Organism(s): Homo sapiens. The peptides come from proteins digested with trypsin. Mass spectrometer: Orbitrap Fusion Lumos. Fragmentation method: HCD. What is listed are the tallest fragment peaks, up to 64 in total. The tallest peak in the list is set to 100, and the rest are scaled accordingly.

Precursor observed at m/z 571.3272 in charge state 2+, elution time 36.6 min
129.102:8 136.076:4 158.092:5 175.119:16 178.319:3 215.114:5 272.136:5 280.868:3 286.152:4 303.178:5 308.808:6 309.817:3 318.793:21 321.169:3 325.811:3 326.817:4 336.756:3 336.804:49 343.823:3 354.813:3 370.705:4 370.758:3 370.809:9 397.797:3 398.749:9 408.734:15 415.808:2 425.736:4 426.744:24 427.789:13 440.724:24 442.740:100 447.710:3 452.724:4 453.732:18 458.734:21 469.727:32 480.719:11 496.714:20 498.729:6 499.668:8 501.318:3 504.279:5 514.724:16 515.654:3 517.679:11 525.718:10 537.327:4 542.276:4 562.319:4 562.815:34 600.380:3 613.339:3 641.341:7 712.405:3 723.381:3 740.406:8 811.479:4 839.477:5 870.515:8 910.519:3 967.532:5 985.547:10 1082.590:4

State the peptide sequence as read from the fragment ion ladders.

The precursor ion (m/z 571.3272, charge 2+) has a neutral mass of 1140.640 Da.

The y series goes from the C-terminus, and its starting value is water plus a proton (19.018):
y1 175.119: +156.101 = R
y? 303.178: +128.059 = a gap, perhaps Q, or A + G
y? 501.318: +198.140 = a mass that would fit V + V
y? 600.380: +99.062 = V
y? 870.515: +270.135 = a gap, perhaps N + R
y? 985.547: +115.032 = D
What remains between the final y ion and the whole peptide (MH+)? 156.10 = R

Starting from a proton (1.007), the b series reads from the N-terminus:
b2 272.136: +271.129 = a gap, perhaps D + R
b? 542.276: +270.140 = a gap, perhaps N + R
b? 641.341: +99.065 = V
b? 740.406: +99.065 = V
b? 839.477: +99.071 = V
b? 910.519: +71.042 = A
b? 967.532: +57.013 = G
The gap from the last b ion to the whole peptide (MH+, less water) is 156.10, which corresponds to R

Putting the steps together: RD<270.140>VVVAGR. This is not a full sequence.

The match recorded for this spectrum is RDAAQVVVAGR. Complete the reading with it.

AAQ accounts for the 270.140 gap (calc. 270.133).
The whole peptide comes to 1140.636 Da, against 1140.640 measured.

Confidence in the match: high, 99%
Labelled peaks: 158.09 = y1-NH3, 175.12 = y1, 215.11 = y2-NH3, 272.14 = b2, 286.15 = y3-NH3, 303.18 = y3, 321.17 = b6 2+, 370.71 = b7 2+, 501.32 = y5, 542.28 = b5, 562.32 = parent-H2O 2+, 562.82 = parent-NH3 2+, 600.38 = y6, 613.34 = a6, 641.34 = b6, 712.41 = a7, 723.38 = b7-NH3, 740.41 = b7, 811.48 = a8, 839.48 = b8, 870.52 = y9, 910.52 = b9, 967.53 = b10, 985.55 = y10